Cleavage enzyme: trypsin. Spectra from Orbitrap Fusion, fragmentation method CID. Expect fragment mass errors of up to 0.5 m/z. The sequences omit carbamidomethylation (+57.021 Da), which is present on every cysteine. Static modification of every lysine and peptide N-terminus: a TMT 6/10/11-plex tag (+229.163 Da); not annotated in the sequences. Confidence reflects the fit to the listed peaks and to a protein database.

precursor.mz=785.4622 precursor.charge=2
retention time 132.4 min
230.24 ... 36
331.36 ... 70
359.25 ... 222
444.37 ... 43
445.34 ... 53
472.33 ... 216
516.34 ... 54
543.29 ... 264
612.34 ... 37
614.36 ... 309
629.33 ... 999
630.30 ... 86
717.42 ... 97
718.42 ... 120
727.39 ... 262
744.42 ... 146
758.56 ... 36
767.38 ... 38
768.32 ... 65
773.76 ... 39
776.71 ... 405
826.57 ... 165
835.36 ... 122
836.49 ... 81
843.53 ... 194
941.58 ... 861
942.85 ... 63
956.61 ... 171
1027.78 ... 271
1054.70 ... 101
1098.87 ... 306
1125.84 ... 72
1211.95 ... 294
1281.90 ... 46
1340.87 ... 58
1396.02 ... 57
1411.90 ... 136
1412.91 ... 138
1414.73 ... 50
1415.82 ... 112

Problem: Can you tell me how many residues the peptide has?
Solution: A total of 13 residues.

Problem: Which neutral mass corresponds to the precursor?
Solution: A neutral mass of 1568.910 Da follows from (m/z − 1.00728) × 2.

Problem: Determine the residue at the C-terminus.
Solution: R (arginine).

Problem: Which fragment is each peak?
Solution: y4 (445.34), y5 (516.34), y6 (629.33), y7 (744.42), y8 (843.53), y9 (956.61), y10 (1027.78), y11 (1098.87), y12 (1211.95), b1 (359.25), b2 (472.33), b3 (543.29), b4 (614.36), b6 (826.57), b7 (941.58), b8 (1054.70), b9 (1125.84), b11 (1281.90), b12 (1396.02), y6-NH3 (612.34), a1 (331.36), a2 (444.37), y7-NH3 or b5 (727.39), precursor-H2O++ (776.71), y6 M+1 (630.30)

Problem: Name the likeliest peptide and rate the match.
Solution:
  ELAALVDIAGVNR [99%]